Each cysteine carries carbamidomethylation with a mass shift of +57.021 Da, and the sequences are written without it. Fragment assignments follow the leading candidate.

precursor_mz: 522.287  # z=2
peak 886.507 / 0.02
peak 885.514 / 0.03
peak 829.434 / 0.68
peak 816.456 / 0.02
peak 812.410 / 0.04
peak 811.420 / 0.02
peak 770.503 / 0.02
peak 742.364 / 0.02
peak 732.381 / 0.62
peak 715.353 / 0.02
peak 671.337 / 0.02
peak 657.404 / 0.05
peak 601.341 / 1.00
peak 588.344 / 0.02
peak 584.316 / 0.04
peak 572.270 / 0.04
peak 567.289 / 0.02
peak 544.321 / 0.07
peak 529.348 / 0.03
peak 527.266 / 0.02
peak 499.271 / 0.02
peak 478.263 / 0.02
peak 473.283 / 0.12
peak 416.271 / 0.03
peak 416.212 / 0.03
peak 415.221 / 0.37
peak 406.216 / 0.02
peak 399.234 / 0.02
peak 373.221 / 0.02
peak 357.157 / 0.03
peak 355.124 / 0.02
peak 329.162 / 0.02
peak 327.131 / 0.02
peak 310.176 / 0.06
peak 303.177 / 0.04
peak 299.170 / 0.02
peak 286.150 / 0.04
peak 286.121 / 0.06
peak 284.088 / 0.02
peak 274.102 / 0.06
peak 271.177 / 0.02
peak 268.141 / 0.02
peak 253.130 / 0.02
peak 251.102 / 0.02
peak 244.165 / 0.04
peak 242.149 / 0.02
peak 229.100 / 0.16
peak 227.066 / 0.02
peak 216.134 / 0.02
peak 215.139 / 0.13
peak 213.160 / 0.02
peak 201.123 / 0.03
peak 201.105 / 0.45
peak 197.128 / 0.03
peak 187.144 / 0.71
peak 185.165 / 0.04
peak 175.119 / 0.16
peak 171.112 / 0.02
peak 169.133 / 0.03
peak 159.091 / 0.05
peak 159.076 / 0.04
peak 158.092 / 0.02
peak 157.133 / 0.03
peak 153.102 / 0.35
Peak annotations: 175.119 y1; 303.177 y2; 473.283 y4; 544.321 y5; 601.341 y6; 732.381 y7; 829.434 y8; 415.221 y8^2; 215.139 b2; 158.092 y1-17; 286.150 y2-17; 399.234 y3-17; 584.316 y6-17; 715.353 y7-17; 812.410 y8-17; 197.128 b2-18; 187.144 a2; 171.112 internal GL; 201.105 internal PM-28; 229.100 internal PM; 242.149 internal LQ; 286.121 internal PMG; 299.170 internal GLQ; 357.157 internal PMGA; 527.266 internal PMGAGL
Sequence: TLPMGAGLQR (confident, 99%)
Modified residues: none
Molecular formula: C44H78N14O13S
Calculated mass: 1042.5593 Da
Matched intensity: 78%
Source protein: Transglycosylase, Slt family (SPO3555, Q5LMK8)
Observed mass: 1042.559 Da
Order not shown by the fragments: T1-L2, G7-L8
Looks chimeric with: SADIQLIQR, 2+, precursor 522.30. Ions: 159.076 b2; 274.102 b3; 529.348 y4; 657.404 y5; 885.514 y7

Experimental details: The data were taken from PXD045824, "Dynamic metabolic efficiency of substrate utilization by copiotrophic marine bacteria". The study's record names Alteromonas macleodii and Ruegeria pomeroyi DSS-3. Conditions of this sample: strain: DSS-3; material: cells; medium: acetate. Peptides were generated by digestion with trypsin. Instrument | Orbitrap Fusion.